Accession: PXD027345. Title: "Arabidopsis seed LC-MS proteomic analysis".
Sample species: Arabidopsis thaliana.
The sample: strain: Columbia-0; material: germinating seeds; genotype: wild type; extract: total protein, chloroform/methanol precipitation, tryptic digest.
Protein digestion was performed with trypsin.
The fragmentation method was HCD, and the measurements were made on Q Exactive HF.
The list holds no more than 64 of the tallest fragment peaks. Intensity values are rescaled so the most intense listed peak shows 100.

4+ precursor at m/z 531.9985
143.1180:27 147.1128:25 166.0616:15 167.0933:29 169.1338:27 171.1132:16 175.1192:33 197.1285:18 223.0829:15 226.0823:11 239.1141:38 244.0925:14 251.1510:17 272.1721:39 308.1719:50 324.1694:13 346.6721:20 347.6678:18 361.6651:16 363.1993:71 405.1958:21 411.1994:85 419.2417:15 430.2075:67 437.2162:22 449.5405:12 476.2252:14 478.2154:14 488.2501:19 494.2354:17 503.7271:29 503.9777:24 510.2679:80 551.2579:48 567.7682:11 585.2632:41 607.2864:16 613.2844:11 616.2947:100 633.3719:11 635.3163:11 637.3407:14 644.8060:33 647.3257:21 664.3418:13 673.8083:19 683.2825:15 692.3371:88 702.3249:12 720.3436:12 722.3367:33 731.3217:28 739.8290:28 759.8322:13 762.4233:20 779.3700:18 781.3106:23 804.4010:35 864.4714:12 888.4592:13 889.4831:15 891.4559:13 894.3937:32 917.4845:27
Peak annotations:
mz,ion
175.1192,y1
363.1993,y3
510.2679,y4
647.3257,y5
324.1694,y5++
567.7682,y9++
616.2947,y10++
411.1994,y10+++
673.8083,y11++
449.5405,y11+++
731.3217,y12++
503.7271,y16++++
308.1719,b2
437.2162,b3
551.2579,b4
664.3418,b5
779.3700,b6
894.3937,b7
739.8290,b12++
607.2864,y10-H2O++
226.0823,int. EN-H2O
244.0925,int. EN
585.2632,int. PERSD
503.9777,y16++++ 13C
Putative peptide: IH[Carbamidomethyl]ENIDDPERSDHFSTR
Confidence: toss-up, 60%
Also possible: [Carbamidomethyl]-IHENIDDPERSDHFSTR (long shot, 25%)
Measured neutral mass: 2123.965 Da